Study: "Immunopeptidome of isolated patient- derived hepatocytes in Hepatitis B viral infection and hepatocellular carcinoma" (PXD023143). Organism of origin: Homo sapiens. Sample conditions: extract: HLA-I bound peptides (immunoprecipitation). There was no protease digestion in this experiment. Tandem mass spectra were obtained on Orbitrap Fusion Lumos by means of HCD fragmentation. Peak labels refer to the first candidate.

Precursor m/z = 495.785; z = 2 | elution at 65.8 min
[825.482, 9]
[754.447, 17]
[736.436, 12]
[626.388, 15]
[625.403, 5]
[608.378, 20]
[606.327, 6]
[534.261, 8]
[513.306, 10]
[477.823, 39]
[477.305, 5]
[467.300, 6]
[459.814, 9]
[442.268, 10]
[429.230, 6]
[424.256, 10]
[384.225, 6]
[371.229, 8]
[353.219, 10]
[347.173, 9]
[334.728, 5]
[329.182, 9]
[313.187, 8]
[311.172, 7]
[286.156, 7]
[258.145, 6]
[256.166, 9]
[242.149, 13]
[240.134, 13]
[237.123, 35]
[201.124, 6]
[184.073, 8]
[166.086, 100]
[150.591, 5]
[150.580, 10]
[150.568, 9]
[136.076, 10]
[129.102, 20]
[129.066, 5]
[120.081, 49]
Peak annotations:
m/z 166.086: y1 +F
m/z 237.123: y2 +A
m/z 258.145: b2 +EK
m/z 371.229: b3 +I
m/z 442.268: b4 +A
m/z 513.306: b5 +A
m/z 626.388: b6 +L
m/z 754.447: b7 +Q
m/z 825.482: b8 +A
m/z 347.173: y3-H2O
m/z 240.134: b2-H2O
m/z 353.219: b3-H2O
m/z 424.256: b4-H2O
m/z 608.378: b6-H2O
m/z 736.436: b7-H2O
m/z 242.149: internal-LQ
m/z 256.166: internal-IAA
m/z 313.187: internal-ALQ
m/z 384.225: internal-AALQ
m/z 120.081: Imm-F
Best match: EKIAALQAF, probability 0.99
Molecular formula: C46H75N11O13; Share of listed intensity explained: 66%; Measured neutral mass: 989.555 Da; Order taken from the database: E1-K2